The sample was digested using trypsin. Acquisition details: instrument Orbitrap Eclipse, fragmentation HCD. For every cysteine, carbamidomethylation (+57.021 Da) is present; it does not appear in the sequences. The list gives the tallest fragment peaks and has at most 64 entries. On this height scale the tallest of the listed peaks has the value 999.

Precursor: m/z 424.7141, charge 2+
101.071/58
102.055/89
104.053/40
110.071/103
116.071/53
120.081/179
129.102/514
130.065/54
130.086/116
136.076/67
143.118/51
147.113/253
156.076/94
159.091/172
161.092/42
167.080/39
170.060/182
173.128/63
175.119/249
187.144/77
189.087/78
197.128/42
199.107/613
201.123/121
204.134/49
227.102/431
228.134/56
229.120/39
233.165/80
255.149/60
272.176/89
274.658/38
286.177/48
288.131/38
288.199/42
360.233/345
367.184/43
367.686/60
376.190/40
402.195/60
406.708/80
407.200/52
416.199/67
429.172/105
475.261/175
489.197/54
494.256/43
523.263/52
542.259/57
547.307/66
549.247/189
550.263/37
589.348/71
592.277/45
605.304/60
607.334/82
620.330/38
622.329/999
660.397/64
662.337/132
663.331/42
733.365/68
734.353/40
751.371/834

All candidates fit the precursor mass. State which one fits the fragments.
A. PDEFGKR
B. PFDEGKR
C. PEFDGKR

Option C: PEFDGKR. Matched b and y fragment ions: 5 for A, 5 for B and 8 for C.

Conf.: 98%
Fragment annotation: imm. E (102.06) | imm. F (120.08) | y1 (175.12) | a2 (199.11) | b2 (227.10) | y3 (360.23) | y6-H2O 2+ (367.18) | y6 2+ (376.19) | prec-NH3 2+ (416.20) | y4 (475.26) | b4 (489.20) | y5-NH3 (605.30) | y5 (622.33) | y6-H2O (733.37) | y6 (751.37)